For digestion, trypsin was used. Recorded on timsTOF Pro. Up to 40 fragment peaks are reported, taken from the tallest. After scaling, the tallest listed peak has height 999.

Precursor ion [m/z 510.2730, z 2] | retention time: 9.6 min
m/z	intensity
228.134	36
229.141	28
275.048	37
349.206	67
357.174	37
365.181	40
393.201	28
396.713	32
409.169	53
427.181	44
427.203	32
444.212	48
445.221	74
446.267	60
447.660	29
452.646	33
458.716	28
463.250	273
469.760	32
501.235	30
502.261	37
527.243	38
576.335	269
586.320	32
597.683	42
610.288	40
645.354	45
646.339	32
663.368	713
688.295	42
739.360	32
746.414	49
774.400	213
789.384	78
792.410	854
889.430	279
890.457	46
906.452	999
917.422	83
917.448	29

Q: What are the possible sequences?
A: INESINTTK (firm)

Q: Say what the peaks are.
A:
b2	228.13
y3	349.21
b3	357.17
y7++	396.71
b4-NH3	427.18
b4	444.21
y8-NH3++	445.22
y4	463.25
y5	576.34
y6-H2O	645.35
y6-NH3	646.34
y6	663.37
y7-H2O	774.40
y7	792.41
y8-NH3	889.43
y8	906.45

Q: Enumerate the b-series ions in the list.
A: b2, b3 and b4.

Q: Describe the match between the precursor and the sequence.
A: By calculation the m/z is 510.2720, which means an error of +1.9 ppm.

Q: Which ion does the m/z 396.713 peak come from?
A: The peak at m/z 396.713 is y7++: the last 7 residues (ESINTTK), charge 2+.

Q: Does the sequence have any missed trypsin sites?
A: No.